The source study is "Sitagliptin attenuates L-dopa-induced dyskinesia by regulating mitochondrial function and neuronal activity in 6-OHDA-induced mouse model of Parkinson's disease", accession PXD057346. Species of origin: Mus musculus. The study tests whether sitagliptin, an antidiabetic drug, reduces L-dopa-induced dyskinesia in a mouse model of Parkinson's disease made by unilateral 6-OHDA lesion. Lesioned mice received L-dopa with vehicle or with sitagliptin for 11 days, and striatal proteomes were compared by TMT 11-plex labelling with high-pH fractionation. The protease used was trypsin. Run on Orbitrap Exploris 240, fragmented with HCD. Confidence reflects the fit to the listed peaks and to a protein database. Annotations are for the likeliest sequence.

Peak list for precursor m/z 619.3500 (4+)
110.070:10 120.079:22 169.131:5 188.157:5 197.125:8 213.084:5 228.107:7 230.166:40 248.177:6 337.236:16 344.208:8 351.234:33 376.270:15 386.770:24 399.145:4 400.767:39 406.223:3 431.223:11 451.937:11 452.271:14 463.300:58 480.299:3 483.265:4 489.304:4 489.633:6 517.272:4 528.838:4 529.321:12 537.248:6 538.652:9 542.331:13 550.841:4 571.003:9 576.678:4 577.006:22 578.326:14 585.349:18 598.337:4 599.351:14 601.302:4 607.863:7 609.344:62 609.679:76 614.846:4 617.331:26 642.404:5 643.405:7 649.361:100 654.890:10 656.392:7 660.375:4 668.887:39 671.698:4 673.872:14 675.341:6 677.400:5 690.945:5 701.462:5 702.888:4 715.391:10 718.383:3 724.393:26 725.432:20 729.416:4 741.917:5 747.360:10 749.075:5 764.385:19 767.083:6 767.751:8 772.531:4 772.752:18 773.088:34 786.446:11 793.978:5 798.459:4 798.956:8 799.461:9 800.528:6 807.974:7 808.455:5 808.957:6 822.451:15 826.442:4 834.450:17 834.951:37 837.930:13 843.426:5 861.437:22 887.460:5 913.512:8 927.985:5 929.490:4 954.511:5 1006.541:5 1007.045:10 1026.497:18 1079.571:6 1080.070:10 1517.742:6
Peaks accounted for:
- y4, 649.361
- b11+++ isotope, 609.679
- b11+++, 609.344
- y2, 463.300
- whole tag, 230.166
- b7-NH3++, 668.887
- b3++, 400.767
- b2++, 351.234
- y6, 861.437
- immonium F, 120.079
- b8-NH3++, 725.432
- y5, 764.385
- y1, 376.270
- b6++, 599.351
- y3, 578.326
- b7+++ isotope, 452.271
- y12++, 837.930
- b5++, 542.331
- b7+++, 451.937
- y6++, 431.223
- b13++ isotope, 1007.045
- y5-NH3, 747.360
- b9-NH3++ isotope, 799.461
- b9+++, 538.652
- b10+++, 571.003
- b9-NH3++, 798.956
- internal-VP, 197.125
- b11++, 913.512
- b1, 344.208
- b8+++, 489.633
- b3, 800.528
- internal-VP-CO, 169.131
- internal-PN[Deamidated], 213.084
- b2, 701.462
- y6-H2O, 843.426
- y13++, 887.460
- b13++, 1006.541
- b7++, 677.400
- a3, 772.531
- parent-H2O++++, 614.846
- internal-PN[Deamidated]AD, 399.145
First choice: [TMT6plex]-NK[TMT6plex]VPWNRLFPN[Deamidated]ADSK[TMT6plex] (almost certain)
Theoretical neutral mass: 2473.4050 Da
Mass error: -13.8 ppm
Share of listed intensity explained: 58%
Source protein: Mitogen-activated protein kinase 1 (Mapk1, P63085)
Protein positions: 269-283
Observed mass: 2473.371 Da